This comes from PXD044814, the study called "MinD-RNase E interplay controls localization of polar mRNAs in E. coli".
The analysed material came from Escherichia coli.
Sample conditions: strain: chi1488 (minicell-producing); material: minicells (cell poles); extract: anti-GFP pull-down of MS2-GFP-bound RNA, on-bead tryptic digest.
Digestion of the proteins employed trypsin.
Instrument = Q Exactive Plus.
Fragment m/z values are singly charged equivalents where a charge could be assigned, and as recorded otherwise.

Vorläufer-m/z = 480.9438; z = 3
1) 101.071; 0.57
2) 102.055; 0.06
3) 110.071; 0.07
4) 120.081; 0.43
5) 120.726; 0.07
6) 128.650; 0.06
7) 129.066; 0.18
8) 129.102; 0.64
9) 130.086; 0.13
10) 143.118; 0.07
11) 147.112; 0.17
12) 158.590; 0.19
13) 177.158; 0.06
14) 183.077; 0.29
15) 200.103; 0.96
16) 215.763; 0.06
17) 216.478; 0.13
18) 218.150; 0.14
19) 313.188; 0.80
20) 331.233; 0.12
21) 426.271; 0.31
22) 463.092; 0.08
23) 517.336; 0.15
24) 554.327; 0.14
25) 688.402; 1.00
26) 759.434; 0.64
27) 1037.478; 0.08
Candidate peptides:
1) AQIIQQAGNSVLAK - firm, 99%
Precursor mass error: -0.0 ppm
Intensity explained: 82%
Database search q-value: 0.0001
Species: Escherichia coli
Order not shown by the fragments: A1-Q2, G8-N9, S10-V11
Fragment annotation:
| m/z | ion |
|---|---|
| 147.112 | y1 |
| 218.150 | y2 |
| 331.233 | y3 |
| 517.336 | y5 |
| 688.402 | y7 |
| 759.434 | y8 |
| 200.103 | b2 |
| 313.188 | b3 |
| 426.271 | b4 |
| 554.327 | b5 |
| 129.102 | y1-H2O |
| 130.086 | y1-NH3 |
| 183.077 | b2-NH3 |
| 129.066 | AG internal |
| 101.071 | immonium Q |